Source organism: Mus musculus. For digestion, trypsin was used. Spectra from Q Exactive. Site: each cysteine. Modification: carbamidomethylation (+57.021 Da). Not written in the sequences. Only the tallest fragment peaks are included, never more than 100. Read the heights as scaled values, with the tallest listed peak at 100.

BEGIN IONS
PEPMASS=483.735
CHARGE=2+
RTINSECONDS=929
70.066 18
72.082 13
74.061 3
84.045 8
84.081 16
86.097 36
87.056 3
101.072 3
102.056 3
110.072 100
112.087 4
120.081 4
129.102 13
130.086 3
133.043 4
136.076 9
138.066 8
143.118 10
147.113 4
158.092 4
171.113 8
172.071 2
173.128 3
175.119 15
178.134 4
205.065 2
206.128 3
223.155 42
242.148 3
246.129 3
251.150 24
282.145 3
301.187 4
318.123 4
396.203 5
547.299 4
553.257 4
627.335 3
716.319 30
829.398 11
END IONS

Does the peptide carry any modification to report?
No, there is none to report.

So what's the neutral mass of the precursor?
965.455 Da, calculated as (m/z − 1.00728) × 2.

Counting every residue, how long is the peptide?
The peptide has 7 residues.

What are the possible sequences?
HLYFACR (prob. 0.99)

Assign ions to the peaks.
86.097 [imm(L/I)]; 110.072 [imm(H)]; 112.087 [imm(R-NH3)]; 120.081 [imm(F)]; 133.043 [imm(C(cam))]; 136.076 [imm(Y)]; 158.092 [y1-NH3]; 175.119 [y1]; 223.155 [a2]; 251.150 [b2]; 318.123 [y2-NH3]; 396.203 [b3-H2O]; 553.257 [y4]; 716.319 [y5]; 829.398 [y6]

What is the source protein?
Golgi apparatus protein 1 (Glg1, Q61543), residues 307 to 313.